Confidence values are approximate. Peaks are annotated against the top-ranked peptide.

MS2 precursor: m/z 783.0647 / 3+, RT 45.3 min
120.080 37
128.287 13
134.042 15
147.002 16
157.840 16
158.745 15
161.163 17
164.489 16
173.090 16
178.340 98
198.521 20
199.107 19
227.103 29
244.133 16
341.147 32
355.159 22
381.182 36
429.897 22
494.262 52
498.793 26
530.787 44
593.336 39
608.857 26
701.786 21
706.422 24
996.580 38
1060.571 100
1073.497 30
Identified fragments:
  381.182 y3
  494.262 y4
  593.336 y5
  706.422 y6
  1060.571 y9
  530.787 y9++
  1073.497 b12
  996.580 y9-CH4SO
  498.793 y9-CH4SO++
  227.103 internal PE
  341.147 internal PAGD
  120.080 F immonium
Interpretation: TTGPATPAGDFGITPEQLVIM[Oxidation]SK
Estimated probability: 90%
Mods: oxidation on M21 | Elemental formula: C103H167N25O35S | Precursor mass error: -2.3 ppm | Matched intensity: 57% | Bond coverage: 6 of 22 | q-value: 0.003 | Precursor neutral mass: 2346.172 Da | Residues the ladder does not order: T1-G12, I13-T14, P15-Q17, M21-K23

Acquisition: The sample comes from Arabidopsis thaliana. Experimental condition: treatment: anti-FLAG immunoprecipitation. Peptides were produced with trypsin as the protease. For these measurements the instrument was Orbitrap Fusion Lumos and fragmentation was done by HCD.